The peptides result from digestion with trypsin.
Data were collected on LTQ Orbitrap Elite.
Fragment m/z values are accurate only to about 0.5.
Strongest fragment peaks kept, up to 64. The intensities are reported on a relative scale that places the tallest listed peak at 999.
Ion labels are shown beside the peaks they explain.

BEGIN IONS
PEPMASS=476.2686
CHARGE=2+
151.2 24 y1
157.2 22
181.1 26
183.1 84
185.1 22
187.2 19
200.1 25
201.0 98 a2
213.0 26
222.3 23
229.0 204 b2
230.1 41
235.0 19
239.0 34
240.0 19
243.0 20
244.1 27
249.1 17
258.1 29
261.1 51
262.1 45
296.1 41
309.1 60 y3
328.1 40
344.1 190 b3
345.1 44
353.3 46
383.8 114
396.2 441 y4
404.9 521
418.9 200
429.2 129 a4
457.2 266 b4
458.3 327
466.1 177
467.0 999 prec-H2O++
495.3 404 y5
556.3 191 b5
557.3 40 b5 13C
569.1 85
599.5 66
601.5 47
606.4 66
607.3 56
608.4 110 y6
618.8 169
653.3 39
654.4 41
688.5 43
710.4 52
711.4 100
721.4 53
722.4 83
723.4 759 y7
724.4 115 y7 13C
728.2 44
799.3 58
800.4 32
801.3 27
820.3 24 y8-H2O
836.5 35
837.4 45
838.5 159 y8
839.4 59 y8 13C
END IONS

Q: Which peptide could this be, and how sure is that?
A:
#1 LDDLVSTGK(+4) (almost certain, 99%)